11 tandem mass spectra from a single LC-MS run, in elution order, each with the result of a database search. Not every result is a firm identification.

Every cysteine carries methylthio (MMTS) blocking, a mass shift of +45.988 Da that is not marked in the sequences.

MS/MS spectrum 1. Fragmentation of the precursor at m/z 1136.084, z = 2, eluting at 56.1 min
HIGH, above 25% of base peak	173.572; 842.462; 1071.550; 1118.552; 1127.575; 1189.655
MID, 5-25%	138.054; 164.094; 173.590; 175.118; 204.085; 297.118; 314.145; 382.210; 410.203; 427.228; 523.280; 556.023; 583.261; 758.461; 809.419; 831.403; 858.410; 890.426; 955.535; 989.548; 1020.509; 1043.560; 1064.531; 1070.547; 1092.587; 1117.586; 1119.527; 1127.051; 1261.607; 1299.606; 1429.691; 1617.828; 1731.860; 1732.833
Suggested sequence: QGQIINPSEDPHLPQEEVLK, probability 90%
Modified residues: none
Formula: C99H159N27O34
Backbone bonds with an ion: 9 of 19
Protein's organism: Mus musculus
Ion assignments:
842.462,y(7)
955.535,y(8)
1092.587,y(9)
1189.655,y(10)
1617.828,y(14)
809.419,y(14)²⁺
1731.860,y(15)
1043.560,y(18)²⁺
314.145,b(3)
427.228,b(4)
1429.691,b(13)
297.118,b(3)-NH3
410.203,b(4)-NH3
523.280,b(5)-NH3
1299.606,b(12)-NH3
1127.575,parent-NH3²⁺

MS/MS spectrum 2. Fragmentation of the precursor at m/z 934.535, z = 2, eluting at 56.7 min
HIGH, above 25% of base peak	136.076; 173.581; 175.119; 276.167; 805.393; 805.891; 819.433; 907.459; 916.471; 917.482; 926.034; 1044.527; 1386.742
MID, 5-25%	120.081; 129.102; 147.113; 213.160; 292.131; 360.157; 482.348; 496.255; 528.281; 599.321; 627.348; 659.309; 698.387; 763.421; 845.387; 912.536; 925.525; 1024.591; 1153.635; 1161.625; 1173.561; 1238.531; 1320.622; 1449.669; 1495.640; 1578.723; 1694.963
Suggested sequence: VLLRPQTSEEVSQILR, probability 90%
Modified residues: none
Formula: C81H142N24O26
Backbone bonds with an ion: 6 of 15
Protein's organism: Mus musculus
Ion assignments:
175.119,y(1)
1161.625,y(10)
1386.742,y(12)
213.160,b(2)
482.348,b(4)
1024.591,b(9)
1153.635,b(10)
763.421,y(13)-NH3²⁺
925.525,parent-H2O²⁺
926.034,parent-NH3²⁺

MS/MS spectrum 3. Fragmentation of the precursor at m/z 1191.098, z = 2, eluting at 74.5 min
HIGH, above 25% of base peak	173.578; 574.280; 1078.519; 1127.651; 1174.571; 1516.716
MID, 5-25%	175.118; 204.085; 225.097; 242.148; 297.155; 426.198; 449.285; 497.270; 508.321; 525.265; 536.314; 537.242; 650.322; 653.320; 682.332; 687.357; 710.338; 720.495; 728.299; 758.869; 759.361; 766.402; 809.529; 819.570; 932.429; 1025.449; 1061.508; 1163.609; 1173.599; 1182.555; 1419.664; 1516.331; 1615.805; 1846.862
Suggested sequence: GAIVPAQEVPPPTVPMDYSWAR, probability 90%
Modified residues: none
Formula: C109H165N27O31S
Backbone bonds with an ion: 7 of 21
Protein's organism: Mus musculus
Ion assignments:
175.118,y(1)
682.332,y(5)
1025.449,y(8)
1419.664,y(12)
710.338,y(12)²⁺
1516.716,y(13)
758.869,y(13)²⁺
1615.805,y(14)
242.148,b(3)
766.402,b(8)
1061.508,y(19)-H2O²⁺
297.155,internal PAQ
426.198,internal PAQE
525.265,internal PAQEV

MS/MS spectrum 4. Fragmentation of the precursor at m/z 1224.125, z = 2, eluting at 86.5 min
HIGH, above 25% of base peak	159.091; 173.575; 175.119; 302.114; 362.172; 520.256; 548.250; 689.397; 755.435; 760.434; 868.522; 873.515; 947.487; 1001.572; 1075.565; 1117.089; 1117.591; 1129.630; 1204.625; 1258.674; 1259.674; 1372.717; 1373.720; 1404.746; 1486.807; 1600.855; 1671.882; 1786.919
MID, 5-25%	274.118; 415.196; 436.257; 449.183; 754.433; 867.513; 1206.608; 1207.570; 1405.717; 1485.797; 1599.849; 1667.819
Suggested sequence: VFDWIDANLNEQQIASNTLVR picked at isotope +1, probability 90%
Modified residues: none
Formula: C108H168N30O35
Backbone bonds with an ion: 12 of 20
Ion assignments:
175.119,y(1)
689.397,y(6)
760.434,y(7)
873.515,y(8)
1001.572,y(9)
1129.630,y(10)
1258.674,y(11)
1372.717,y(12)
1485.797,y(13)
1599.849,y(14)
362.172,b(3)
548.250,b(4)
520.256,a(4)
415.196,internal DWI
449.183,internal FDW
159.091,Imm-W
1259.674,y(11) isotope
1373.720,y(12) isotope
1486.807,y(13) isotope
1600.855,y(14) isotope

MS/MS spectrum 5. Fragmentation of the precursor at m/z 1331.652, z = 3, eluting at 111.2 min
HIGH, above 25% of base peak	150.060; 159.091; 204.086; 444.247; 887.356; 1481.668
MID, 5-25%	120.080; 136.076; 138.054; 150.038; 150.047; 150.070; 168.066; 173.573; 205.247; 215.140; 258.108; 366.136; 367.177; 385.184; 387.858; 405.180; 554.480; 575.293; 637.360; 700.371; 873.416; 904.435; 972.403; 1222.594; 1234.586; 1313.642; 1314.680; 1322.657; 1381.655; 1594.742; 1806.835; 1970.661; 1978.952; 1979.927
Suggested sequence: LESLTDASSPVSVLVWTTQPWTIPANQAICYMPEAK, probability 60%; alternatively another sequence or form, probability 40%
Ion assignments:
444.247,y(4)
575.293,y(5)
887.356,y(7)
1481.668,y(13)
1594.742,y(14)
1978.952,y(17)
904.435,b(9)
215.140,a(2)
385.184,internal ANQA
136.076,Imm-Y
159.091,Imm-W

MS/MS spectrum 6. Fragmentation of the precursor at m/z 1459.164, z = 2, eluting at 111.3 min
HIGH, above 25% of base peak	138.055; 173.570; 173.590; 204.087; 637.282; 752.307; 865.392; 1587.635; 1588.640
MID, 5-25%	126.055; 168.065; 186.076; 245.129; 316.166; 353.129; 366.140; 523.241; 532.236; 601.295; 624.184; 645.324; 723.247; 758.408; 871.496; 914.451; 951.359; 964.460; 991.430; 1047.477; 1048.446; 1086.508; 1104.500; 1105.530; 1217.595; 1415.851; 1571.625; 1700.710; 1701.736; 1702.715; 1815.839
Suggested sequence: VADSSPFASELLIPDDCFVLDNGLCGK, probability 90%
Modified residues: only the fixed ones
Formula: C126H197N29O42S4
Backbone bonds with an ion: 10 of 26
Protein's organism: Mus musculus
Ion assignments:
353.129,y(3)
523.241,y(5)
637.282,y(6)
752.307,y(7)
865.392,y(8)
964.460,y(9)
1587.635,y(14)
1700.710,y(15)
991.430,b(10)
1104.500,b(11)
1217.595,b(12)
1086.508,b(11)-H2O
316.166,internal PFA
624.184,internal PDDCF
645.324,internal PFASEL
723.247,internal PDDCFV
1588.640,y(14) isotope

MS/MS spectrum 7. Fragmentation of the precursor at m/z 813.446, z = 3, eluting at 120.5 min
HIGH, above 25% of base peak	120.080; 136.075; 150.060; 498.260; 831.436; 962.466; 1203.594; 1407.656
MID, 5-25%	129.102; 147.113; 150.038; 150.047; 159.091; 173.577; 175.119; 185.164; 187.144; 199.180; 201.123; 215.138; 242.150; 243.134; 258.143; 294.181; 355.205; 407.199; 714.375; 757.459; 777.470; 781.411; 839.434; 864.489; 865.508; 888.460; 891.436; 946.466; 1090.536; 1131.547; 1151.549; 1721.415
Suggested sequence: ILGPLTEILEGVLQADQQLMEK, probability 90%
Modified residues: none
Formula: C108H184N26O35S
Backbone bonds with an ion: 6 of 21
Protein's organism: Mus musculus
Ion assignments:
147.113,y(1)
407.199,y(3)
891.436,y(7)
962.466,y(8)
1090.536,y(9)
1203.594,y(10)
129.102,y(1)-H2O
258.143,y(2)-H2O
199.180,a(2)

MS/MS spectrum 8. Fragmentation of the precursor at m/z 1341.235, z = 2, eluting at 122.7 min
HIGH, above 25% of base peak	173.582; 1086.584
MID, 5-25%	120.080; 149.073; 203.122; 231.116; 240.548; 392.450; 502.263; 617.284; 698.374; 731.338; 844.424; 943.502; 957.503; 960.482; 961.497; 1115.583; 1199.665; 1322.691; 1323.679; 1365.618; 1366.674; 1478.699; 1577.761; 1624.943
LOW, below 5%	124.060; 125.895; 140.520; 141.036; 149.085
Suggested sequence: VLQGVNSEMVLAQLLPMVEQLLEK, probability 60%; alternatively another sequence or form, probability 40%
Ion assignments:
1086.584,y(9)
1199.665,y(10)
1624.943,y(14)
698.374,b(7)

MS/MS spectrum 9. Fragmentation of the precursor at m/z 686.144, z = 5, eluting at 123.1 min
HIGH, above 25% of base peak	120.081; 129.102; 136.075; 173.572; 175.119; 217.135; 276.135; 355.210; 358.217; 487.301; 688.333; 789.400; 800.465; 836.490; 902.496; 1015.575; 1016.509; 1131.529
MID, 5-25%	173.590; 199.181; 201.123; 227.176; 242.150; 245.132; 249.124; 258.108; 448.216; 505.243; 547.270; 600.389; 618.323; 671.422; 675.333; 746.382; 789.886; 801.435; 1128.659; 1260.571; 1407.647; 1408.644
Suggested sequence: FQSAAIGALQEASEAYLVGLFEDTNLCAIHAK, probability 90%
Modified residues: only the fixed ones
Formula: C152H236N38O48S2
Backbone bonds with an ion: 11 of 31
Ion assignments:
355.210,y(3)
688.333,y(6)
1016.509,y(9)
1131.529,y(10)
1260.571,y(11)
1407.647,y(12)
276.135,b(2)
505.243,b(5)
618.323,b(6)
675.333,b(7)
746.382,b(8)
129.102,y(1)-H2O
201.123,y(2)-NH3
242.150,internal LQ
258.108,internal QE
120.081,Imm-F
136.075,Imm-Y
1408.644,y(12) isotope

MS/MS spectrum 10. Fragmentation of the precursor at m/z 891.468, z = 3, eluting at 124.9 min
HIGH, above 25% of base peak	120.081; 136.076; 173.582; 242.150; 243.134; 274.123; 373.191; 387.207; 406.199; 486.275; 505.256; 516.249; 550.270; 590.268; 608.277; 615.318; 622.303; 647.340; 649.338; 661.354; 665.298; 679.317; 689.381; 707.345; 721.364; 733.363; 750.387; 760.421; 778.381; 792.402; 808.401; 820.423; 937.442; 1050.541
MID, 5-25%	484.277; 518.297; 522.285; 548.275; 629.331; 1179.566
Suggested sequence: NWISETILVPLVQEIESVSTQMR, probability 90%
Modified residues: none
Formula: C118H194N30O38S
Backbone bonds with an ion: 6 of 22
Protein's organism: Mus musculus
Ion assignments:
622.303,y(5)
721.364,y(6)
808.401,y(7)
937.442,y(8)
1050.541,y(9)
1179.566,y(10)

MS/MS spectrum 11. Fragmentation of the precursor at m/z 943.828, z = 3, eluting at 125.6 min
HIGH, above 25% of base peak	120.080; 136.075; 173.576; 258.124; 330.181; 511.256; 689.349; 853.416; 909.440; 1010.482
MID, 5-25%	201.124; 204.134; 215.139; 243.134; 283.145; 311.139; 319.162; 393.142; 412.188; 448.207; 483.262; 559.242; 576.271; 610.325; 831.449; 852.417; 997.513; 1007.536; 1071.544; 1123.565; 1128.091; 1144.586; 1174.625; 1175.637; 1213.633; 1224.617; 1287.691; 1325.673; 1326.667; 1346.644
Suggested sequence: AWFGLLEEAYNLVQHQVSEGLNALK, probability 60%; alternatively another sequence or form, probability 40%
Ion assignments:
831.449,y(8)
1071.544,y(19)²⁺
1128.091,y(20)²⁺
258.124,b(2)
1175.637,y(21)-H2O²⁺
120.080,Imm-F
136.075,Imm-Y
Further peaks fit a co-eluting peptide: VTFYVNENGQCSLTTITGYLQEDGK, charge 3, m/z 942.77; its peaks: b(2) 201.124, y(2) 204.134, y(3) 319.162, y(4) 448.207, b(4) 511.256, b(5) 610.325, y(6) 689.349, y(9) 1010.482, y(10) 1123.565, y(11) 1224.617

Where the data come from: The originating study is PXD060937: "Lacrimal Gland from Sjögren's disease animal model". This sample is of Mus musculus origin. Sample conditions: material: lacrimal gland; strain: NOR/LtJ (NOD-derived); health: Sjögren's disease model (dry eye); time: 38 weeks of age; extract: urea lysate, S-Trap tryptic digest. Cleaved with trypsin. These are HCD spectra acquired on Orbitrap Fusion ETD.